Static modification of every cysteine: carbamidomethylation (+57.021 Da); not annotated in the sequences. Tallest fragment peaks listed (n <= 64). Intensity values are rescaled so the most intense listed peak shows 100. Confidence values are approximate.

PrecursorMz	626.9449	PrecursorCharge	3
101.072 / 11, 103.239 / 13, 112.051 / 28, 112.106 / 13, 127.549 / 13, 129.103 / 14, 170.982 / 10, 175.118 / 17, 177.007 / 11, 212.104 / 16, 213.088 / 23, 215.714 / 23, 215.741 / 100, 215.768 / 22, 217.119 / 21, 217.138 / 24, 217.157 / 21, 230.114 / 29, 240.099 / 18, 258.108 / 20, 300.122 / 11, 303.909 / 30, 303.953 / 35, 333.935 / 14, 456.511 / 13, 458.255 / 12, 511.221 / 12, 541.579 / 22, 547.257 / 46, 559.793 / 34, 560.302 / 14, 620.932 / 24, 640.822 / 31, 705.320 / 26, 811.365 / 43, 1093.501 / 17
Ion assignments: 547.257 = y10++, 811.365 = y16++, 230.114 = a2, 705.320 = y6, 620.932 = parent-H2O+++, 258.108 = b2, 240.099 = b2-H2O, 175.118 = y1, 1093.501 = y10, 101.072 = a1
Proposed sequence: QEPDSAGTPGPHEASQDR
Estimated confidence: uncertain

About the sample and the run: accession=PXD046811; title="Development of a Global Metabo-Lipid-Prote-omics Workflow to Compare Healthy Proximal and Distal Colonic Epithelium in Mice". The sample was prepared from Mus musculus. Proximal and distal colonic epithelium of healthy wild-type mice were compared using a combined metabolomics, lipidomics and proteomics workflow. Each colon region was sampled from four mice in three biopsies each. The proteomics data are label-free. Recorded for this sample: genotype: wild type; health: healthy. Digestion was done with trypsin. MS2 spectra: HCD, acquired on Q Exactive HF-X.